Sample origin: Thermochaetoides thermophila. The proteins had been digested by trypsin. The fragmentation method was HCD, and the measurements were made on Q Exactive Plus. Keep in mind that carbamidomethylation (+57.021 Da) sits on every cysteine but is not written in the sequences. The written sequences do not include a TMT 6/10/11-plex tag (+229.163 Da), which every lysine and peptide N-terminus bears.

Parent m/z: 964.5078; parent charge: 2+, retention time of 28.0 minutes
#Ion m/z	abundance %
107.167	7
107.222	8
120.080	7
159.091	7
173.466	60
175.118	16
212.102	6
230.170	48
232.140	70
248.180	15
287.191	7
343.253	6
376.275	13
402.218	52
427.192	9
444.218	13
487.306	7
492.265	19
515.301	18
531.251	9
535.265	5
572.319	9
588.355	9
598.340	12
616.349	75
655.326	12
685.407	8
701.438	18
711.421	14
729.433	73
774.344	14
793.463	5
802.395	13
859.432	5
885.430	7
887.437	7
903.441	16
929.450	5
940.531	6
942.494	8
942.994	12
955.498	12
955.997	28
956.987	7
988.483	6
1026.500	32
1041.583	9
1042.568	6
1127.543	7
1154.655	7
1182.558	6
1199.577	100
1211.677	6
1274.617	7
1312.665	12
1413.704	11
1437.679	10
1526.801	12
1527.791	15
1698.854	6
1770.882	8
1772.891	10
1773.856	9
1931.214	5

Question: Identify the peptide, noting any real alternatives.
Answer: GDLTIPNTIGWSPDGR (prob. 99%)

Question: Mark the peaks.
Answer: {"y11": 1199.577, "b4": 616.349, "b5": 729.433, "y2": 232.140, "b2": 402.218, "whole tag": 230.170, "prec-NH3++": 955.997, "b3": 515.301, "a5": 701.438, "y1": 175.118, "y7": 774.344, "b5-H2O": 711.421, "y4": 444.218, "b4-H2O": 598.340, "y12": 1312.665, "prec-H2O++": 955.498, "y14": 1526.801, "y13": 1413.704, "y4-NH3": 427.192, "b8": 1041.583, "y5": 531.251, "a4": 588.355, "y8": 887.437, "a3": 487.306, "b9": 1154.655, "b1": 287.191, "immonium W": 159.091, "y9": 988.483, "b10": 1211.677, "internal-PN": 212.102, "b7": 940.531, "y11-NH3": 1182.558}

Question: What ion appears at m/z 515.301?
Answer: m/z 515.301 corresponds to b3, i.e. the first 3 residues (GDL), charge 1+.